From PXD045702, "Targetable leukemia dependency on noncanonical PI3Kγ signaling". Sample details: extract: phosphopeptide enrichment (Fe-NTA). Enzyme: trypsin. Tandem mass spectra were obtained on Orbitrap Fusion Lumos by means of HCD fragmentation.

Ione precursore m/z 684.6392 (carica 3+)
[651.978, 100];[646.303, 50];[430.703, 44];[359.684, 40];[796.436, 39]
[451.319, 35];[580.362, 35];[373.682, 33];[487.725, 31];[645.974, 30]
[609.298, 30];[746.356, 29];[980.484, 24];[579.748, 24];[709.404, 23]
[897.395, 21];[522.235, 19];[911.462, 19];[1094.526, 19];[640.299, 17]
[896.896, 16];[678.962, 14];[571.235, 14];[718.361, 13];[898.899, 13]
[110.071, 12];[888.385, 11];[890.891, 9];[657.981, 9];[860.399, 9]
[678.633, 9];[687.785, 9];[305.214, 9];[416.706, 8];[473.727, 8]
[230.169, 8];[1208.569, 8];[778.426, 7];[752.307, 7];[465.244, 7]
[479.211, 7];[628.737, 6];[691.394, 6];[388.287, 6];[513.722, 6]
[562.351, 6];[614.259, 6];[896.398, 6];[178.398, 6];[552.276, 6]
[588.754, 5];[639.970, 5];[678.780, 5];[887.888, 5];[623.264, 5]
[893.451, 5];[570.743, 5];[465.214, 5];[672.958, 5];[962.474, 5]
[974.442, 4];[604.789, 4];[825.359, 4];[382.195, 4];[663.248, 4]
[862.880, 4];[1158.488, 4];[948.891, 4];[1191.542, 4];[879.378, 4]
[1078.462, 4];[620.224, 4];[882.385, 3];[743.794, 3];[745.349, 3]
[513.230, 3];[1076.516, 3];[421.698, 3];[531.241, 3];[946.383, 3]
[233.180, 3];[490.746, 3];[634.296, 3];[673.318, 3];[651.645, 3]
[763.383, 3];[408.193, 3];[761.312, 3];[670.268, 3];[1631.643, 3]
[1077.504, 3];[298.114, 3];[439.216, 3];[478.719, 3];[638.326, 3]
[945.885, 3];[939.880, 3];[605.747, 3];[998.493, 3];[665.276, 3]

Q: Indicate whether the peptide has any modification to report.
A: Yes, this peptide carries a TMTpro tag on the N-terminus, carbamidomethylation on C1, phosphorylation on S7 and a TMTpro tag on K12.

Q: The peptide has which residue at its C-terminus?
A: Lysine, i.e. K.

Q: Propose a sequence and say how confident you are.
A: [TMTpro]-C[Carbamidomethyl]SGHNNS[Phospho]DSEEK[TMTpro], 99%

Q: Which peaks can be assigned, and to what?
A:
- 651.978: precursor-H3PO4+++
- 430.703: b5++
- 796.436: y4
- 451.319: y1
- 580.362: y2
- 373.682: b4++
- 487.725: b6++
- 609.298: b3
- 746.356: b4
- 980.484: y6-H3PO4
- 579.748: b8-H3PO4++
- 709.404: y3
- 522.235: b7-H3PO4++
- 911.462: y5
- 1094.526: y7-H3PO4
- 678.962: precursor-NH3+++
- 718.361: a4
- 110.071: H immonium
- 860.399: b5
- 678.633: precursor-H2O+++
- 687.785: b10-H3PO4++
- 305.214: tag ion
- 1208.569: y8-H3PO4
- 778.426: y4-H2O
- 752.307: b11-H3PO4++
- 465.244: b1
- 479.211: b6-NH3++
- 628.737: b8++
- 691.394: y3-H2O
- 562.351: y2-H2O
- 552.276: b2
- 623.264: b9-H3PO4++
- 893.451: y5-H2O
- 974.442: b6
- 604.789: y8-H3PO4++
- 663.248: b9-H2O++
- 1158.488: b8-H3PO4
- 1078.462: y6
- 620.224: b8-NH3++
- 745.349: y11-H3PO4++
- 421.698: b5-H2O++
- 490.746: y6-H3PO4++
- 673.318: y9-H3PO4++
- 478.719: b6-H2O++

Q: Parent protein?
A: Corepressor interacting with RBPJ 1 (CIR1, Q86X95), residues 299 to 310.

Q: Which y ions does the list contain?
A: y1, y2, y3, y4, y5 and y6.

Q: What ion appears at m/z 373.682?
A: At m/z 373.682 the ion is b4++, which denotes the first 4 residues (CSGH), charge 2+.